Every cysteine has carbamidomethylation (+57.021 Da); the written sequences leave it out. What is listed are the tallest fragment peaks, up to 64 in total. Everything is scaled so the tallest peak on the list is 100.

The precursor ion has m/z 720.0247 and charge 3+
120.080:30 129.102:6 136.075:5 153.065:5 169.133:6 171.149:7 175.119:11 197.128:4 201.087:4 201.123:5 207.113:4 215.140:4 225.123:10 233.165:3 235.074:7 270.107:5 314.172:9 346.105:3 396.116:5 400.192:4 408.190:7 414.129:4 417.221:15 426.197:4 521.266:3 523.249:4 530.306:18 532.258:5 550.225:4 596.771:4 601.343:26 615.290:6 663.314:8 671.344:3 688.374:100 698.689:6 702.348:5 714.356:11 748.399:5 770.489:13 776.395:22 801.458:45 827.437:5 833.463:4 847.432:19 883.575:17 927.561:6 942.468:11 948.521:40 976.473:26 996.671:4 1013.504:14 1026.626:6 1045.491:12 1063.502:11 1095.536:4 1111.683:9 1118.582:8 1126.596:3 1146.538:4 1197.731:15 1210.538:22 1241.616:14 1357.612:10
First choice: DYRDLLAESM[Oxidation]FLSALNQR, 0.99
PTMs: oxidation on M10
Molecular formula: C93H148N26O31S
Calculated monoisotopic mass: 2157.0525 Da
Intensity explained: 71%
Bond coverage: 13 of 17
Protein: Zinc protease PQQL-like (KIW84_070554, A0A9D4VG01)
Position in protein: 304-321
Protein's organism: Pisum sativum
Measured neutral mass: 2157.052 Da
Fragment annotation:
- 175.119: y1
- 417.221: y3
- 530.306: y4
- 601.343: y5
- 688.374: y6
- 801.458: y7
- 948.521: y8
- 550.225: b4
- 663.314: b5
- 776.395: b6
- 847.432: b7
- 976.473: b8
- 1063.502: b9
- 532.258: b9^2
- 1210.538: b10
- 1357.612: b11
- 400.192: y3-NH3
- 671.344: y6-NH3
- 1013.504: y17-NH3^2
- 1045.491: b9-H2O
- 523.249: b9-H2O^2
- 1146.538: b10-CH4SO
- 596.771: b10-H2O^2
- 748.399: a6
- 698.689: precursor-CH4SO^3
- 714.356: precursor-NH3^3
- 201.087: internal AE
- 201.123: internal LS
- 235.074: internal SM[Oxidation]
- 314.172: internal LAE
- 120.080: imm F
- 136.075: imm Y

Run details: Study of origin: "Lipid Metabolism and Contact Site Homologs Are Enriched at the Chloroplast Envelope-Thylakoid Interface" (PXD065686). Organism(s): Lathyrus oleraceus. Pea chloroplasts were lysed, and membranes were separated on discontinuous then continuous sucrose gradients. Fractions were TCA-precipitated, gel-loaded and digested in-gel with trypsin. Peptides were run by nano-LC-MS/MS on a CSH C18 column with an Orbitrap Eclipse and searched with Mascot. The digesting enzyme was trypsin. Data acquired on Orbitrap Eclipse.